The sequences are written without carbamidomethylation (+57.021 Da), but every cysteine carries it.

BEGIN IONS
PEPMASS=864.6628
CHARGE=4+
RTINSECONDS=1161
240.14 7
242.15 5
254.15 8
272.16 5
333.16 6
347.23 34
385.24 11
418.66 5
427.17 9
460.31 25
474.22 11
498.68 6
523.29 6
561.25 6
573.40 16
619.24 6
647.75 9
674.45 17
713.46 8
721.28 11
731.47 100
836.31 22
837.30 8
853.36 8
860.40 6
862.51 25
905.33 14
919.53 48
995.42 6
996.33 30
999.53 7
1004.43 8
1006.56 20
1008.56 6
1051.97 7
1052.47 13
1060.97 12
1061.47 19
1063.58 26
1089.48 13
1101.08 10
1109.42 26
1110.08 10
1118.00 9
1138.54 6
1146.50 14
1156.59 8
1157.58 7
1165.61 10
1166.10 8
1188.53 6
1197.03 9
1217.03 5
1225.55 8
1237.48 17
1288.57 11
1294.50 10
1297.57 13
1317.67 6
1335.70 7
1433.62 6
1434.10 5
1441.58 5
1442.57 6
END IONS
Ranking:
1. KESESCDCLQGFQLTHSLGGGTGSGMGTLLISK (prob. 99%)
Formula: C143H235N41O52S3
Calculated monoisotopic mass: 3454.6167 Da
Precursor mass error: +1.6 ppm
Explained intensity: 90%
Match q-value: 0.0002
Observed mass: 3454.622 Da
What each peak is: y3 (347.23), y4 (460.31), y5 (573.40), y6 (674.45), y7 (731.47), y8 (862.51), y9 (919.53), y10 (1006.56), y11 (1063.58), y15 (1335.70), y23++ (1110.08), b4 (474.22), b5 (561.25), b6 (721.28), b7 (836.31), b7++ (418.66), b8 (996.33), b8++ (498.68), b9 (1109.42), b10 (1237.48), b10++ (619.24), b11 (1294.50), b11++ (647.75), b12 (1441.58), b17++ (1004.43), b18++ (1060.97), b19++ (1089.48), b20++ (1118.00), b21++ (1146.50), b22++ (1197.03), b23++ (1225.55), b25++ (1297.57), y7-H2O (713.46), y11-H2O++ (523.29), y15-H2O (1317.67), y21-NH3++ (999.53), y23-H2O++ (1101.08), y24-NH3++ (1165.61), b2-H2O (240.14), b17-H2O++ (995.42), b18-H2O++ (1051.97), b18-NH3++ (1052.47), b22-NH3++ (1188.53), b23-NH3++ (1217.03), b25-H2O++ (1288.57), b28-NH3++ (1433.62), p-NH3++++ (860.40), internal LQ (242.15), internal GTL-H2O (254.15), internal GTL (272.16), internal QGF (333.16), internal GTLL (385.24), b18++ isotope (1061.47), b12 isotope (1442.57)

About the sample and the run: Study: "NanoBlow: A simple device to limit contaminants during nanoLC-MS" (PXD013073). Organism of origin: Mus musculus. Whole mouse brain lysed in SDC, reduced/alkylated, trypsin digested, HLB-SPE cleanup; Easy-nLC 1000 with 7 cm C18-AQ column, 12 or 120 min gradients, Q Exactive positive mode, top-15 DDA HCD. Conditions of this sample: material: brain tryptic digest; dose: 500 ng peptide injected. The digest was prepared with trypsin. The peptide ions were fragmented by HCD; the mass spectrometer was Q Exactive.